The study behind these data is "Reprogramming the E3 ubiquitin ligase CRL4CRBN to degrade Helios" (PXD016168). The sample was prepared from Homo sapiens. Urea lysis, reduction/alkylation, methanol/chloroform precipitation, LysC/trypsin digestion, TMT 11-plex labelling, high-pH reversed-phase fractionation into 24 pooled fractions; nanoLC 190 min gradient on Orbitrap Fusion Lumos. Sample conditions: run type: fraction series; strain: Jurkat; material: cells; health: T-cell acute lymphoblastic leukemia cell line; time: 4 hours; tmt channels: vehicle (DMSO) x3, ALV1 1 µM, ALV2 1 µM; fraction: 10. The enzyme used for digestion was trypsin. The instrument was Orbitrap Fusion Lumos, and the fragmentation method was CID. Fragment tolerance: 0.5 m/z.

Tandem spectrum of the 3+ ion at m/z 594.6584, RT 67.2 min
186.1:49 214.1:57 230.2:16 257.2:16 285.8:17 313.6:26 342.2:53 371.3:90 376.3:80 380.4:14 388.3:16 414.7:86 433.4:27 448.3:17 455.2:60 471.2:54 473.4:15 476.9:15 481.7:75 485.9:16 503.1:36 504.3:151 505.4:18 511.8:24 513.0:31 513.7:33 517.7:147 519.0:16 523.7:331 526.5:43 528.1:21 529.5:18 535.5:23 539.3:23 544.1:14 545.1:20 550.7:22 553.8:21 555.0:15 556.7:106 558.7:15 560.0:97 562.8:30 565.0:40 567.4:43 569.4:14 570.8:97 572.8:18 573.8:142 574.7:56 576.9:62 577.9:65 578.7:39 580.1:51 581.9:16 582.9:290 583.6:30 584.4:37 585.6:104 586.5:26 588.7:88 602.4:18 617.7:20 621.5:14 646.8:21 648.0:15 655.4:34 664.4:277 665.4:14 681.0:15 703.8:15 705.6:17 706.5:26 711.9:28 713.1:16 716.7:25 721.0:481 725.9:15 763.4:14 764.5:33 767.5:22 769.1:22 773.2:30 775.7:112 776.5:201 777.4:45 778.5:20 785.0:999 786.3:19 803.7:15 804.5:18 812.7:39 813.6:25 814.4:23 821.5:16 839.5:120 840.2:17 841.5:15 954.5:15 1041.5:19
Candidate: NVQLEEQISDLHK[TMT6plex] (0.99)
Modifications: a TMT 6/10/11-plex tag on K13
Molecular formula: C74[13C]4H129N20[15N]O26
Calculated mass: 1780.9522 Da
Mass error: +0.6 ppm
Cleavages seen: 9 of 12
Taxon: Homo sapiens
Residues the ladder does not order: Q7-I8, D10-H12
Fragment assignments: 186.1 = a2+, 214.1 = b2+, 342.2 = b3+, 371.3 = y4++, 376.3 = y1+, 414.7 = y5++, 455.2 = b4+, 523.7 = y11+++, 535.5 = y7++, 556.7 = y12+++, 584.4 = b5+, 588.7 = prec-H2O+++, 664.4 = y9++, 721.0 = y10++, 785.0 = y11++